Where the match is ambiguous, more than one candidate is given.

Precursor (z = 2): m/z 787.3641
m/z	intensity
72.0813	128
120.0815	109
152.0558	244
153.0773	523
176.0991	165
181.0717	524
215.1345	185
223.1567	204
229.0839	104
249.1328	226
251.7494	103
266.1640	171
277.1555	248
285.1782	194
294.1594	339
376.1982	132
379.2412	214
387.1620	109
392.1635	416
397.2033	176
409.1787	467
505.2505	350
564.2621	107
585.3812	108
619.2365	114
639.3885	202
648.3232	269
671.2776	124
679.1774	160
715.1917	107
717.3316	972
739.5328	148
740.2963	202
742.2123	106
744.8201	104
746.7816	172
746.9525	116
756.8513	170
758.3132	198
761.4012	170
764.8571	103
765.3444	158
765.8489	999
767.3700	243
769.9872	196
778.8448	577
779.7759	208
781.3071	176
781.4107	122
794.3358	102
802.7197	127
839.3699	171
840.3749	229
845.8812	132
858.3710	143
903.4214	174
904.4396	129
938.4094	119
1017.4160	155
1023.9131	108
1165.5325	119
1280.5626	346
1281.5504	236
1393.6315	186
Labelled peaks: 392.16 y3+, 505.25 y4+, 717.33 y6+, 903.42 y8+, 1165.53 y10+, 1280.56 y11+, 1393.63 y12+, 181.07 b1+, 294.16 b2+, 409.18 b3+, 671.28 b5+, 758.31 b6+, 740.30 b6-H2O+, 839.37 b7-H2O+, 153.08 a1+, 266.16 a2+, 778.84 p-NH3++, 72.08 immonium V, 120.08 immonium F
Proposed peptide: (+43.01)-HIDFDSVPDLC(+57.02)GR - 0.85
Mods: carbamylation on the N-terminus and carbamidomethylation on C11
Molecular formula: C66H100N20O23S
Intensity explained: 43%
Cleavages seen: 8 of 12
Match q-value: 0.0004
Species: Haloferax mediterranei
Observed mass: 1572.714 Da

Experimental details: Organism of origin: Haloferax mediterranei ATCC 33500. Sample conditions: strain: R-4 (ATCC 33500); material: membrane fraction (detergent micelles); genotype: wild type; treatment: anaerobic with 50 mM nitrate (denitrifying); time: 6 days anaerobic incubation; medium: 20% salt water with 0.5% yeast extract; extract: Triton X-100 solubilised membrane proteins; method: reversed-phase peptide LC, positive ESI QTOF, Auto MS/MS. Proteolysis was carried out with trypsin. Which fragmentation method? CID.